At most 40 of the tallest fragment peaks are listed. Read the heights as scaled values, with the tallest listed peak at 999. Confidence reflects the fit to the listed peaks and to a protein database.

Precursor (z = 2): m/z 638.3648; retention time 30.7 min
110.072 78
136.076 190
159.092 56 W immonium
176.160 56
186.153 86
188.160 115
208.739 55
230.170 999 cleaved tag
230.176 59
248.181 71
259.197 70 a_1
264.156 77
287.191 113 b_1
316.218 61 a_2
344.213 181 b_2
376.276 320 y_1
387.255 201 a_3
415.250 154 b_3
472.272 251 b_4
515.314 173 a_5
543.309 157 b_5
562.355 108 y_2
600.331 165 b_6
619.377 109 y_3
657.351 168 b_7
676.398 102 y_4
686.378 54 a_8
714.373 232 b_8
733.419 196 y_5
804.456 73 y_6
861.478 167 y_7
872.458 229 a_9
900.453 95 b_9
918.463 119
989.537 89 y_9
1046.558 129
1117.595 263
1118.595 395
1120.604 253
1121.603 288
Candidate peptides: {"(tmt)-GGAGAGGGWK(tmt)": "99%"}
PTMs: a TMT 6/10/11-plex tag on the N-terminus and a TMT 6/10/11-plex tag on K10 | Molecular formula: C51[13C]8H92N14[15N]2O15 | Intensity explained: 67% | Bonds covered: 9 of 9 | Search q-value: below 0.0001 | Precursor neutral mass: 1274.715 Da

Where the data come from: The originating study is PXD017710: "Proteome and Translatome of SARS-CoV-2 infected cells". Biological source: Homo sapiens. Conditions of this sample: run type: fraction series; material: cells; fraction: 6. Cleaved with trypsin. The spectra come from Q Exactive HF, and fragmentation was by HCD.